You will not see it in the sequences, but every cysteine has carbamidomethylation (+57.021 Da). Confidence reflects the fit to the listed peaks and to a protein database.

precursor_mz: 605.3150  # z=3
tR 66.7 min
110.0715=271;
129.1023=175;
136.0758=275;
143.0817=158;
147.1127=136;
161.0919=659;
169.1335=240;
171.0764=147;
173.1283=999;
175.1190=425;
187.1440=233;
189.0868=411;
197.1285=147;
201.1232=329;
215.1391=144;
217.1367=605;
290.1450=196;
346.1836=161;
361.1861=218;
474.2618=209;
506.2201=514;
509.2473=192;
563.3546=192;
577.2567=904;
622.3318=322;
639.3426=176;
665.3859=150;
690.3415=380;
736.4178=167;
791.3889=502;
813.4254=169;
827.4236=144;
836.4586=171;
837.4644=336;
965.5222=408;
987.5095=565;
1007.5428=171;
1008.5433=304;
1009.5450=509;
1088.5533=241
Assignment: TSSSLLHTPVTLASEDR
Estimated probability: 99%
Modified residues: none | Share of listed intensity explained: 60% | Cleavages seen: 9 of 16 | Source protein: 5-methyltetrahydropteroyltriglutamate--homocysteine S-methyltransferase (A0A0F7SQW7) | Location: 331-347 | Taxon: Phaffia rhodozyma
Annotation:
110.0715=271 imm(H);
129.1023=175 ?;
136.0758=275 ?;
143.0817=158 ?;
147.1127=136 ?;
161.0919=659 a2;
169.1335=240 internal PV-CO;
171.0764=147 b2-H2O;
173.1283=999 internal SL-CO;
175.1190=425 y1;
187.1440=233 internal TL-CO;
189.0868=411 b2;
197.1285=147 internal PV;
201.1232=329 internal SL;
215.1391=144 internal TL;
217.1367=605 ?;
290.1450=196 y2;
346.1836=161 ?;
361.1861=218 ?;
474.2618=209 ?;
506.2201=514 y4;
509.2473=192 ?;
563.3546=192 ?;
577.2567=904 y5;
622.3318=322 ?;
639.3426=176 ?;
665.3859=150 ?;
690.3415=380 y6;
736.4178=167 ?;
791.3889=502 y7;
813.4254=169 y15^2;
827.4236=144 b8;
836.4586=171 ?;
837.4644=336 ?;
965.5222=408 ?;
987.5095=565 y9;
1007.5428=171 ?;
1008.5433=304 ?;
1009.5450=509 ?;
1088.5533=241 y10

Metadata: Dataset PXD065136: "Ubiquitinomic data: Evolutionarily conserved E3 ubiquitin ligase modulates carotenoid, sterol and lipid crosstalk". The specimen is from Phaffia rhodozyma. The sample: strain: CBS 6938; genotype: wild type; material: cells; time: 12 h culture; extract: K-ε-GG ubiquitin remnant peptide enrichment. Proteins were proteolysed with trypsin. Tandem mass spectra were obtained on Q Exactive HF-X by means of HCD fragmentation.